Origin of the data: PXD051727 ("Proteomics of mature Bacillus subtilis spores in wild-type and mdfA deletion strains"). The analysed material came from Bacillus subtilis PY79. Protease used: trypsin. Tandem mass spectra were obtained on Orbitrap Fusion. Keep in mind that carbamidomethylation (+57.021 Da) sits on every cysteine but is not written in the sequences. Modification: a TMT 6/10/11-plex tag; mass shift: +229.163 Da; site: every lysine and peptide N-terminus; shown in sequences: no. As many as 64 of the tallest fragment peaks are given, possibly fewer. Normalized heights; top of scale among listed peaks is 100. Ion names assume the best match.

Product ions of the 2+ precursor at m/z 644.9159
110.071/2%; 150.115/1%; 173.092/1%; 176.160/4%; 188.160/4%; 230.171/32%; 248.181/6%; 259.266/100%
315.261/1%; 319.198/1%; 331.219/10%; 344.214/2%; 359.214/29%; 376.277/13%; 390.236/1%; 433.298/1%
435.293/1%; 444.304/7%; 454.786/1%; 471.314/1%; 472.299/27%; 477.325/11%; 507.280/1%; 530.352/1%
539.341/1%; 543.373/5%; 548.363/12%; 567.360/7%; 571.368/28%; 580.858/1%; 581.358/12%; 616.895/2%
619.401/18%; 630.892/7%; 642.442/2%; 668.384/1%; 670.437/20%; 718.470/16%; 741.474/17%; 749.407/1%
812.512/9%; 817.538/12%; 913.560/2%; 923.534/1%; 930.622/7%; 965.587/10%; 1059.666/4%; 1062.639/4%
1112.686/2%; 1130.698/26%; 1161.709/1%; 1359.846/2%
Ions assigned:
y(1) +K 376.277
y(2) +T 477.325
y(3) +A 548.363
y(4) +A 619.401
y(5) +V 718.470
y(6) +V 817.538
y(7) +I 930.622
b(1) +E 359.214
b(2) +I 472.299
b(3) +V 571.368
b(4) +V 670.437
b(5) +A 741.474
b(6) +A 812.512
b(7) +T 913.560
y(3)-H2O 530.352
a(1) 331.219
a(2) 444.304
a(3) 543.373
a(4) 642.442
internal AT 173.092
intact tag 230.171
Proposed peptide: EIVVAATK - 0.99
Mods: only the fixed ones
Calculated monoisotopic mass: 1287.8168 Da
Precursor mass error: +0.4 ppm
Matched intensity: 57%
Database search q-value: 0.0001
Protein: Methionine-binding lipoprotein MetQ (metQ, O32167)
Residues: 32-39
Protein's organism: Bacillus subtilis
Precursor neutral mass: 1287.817 Da
Residues whose order the peaks leave open: none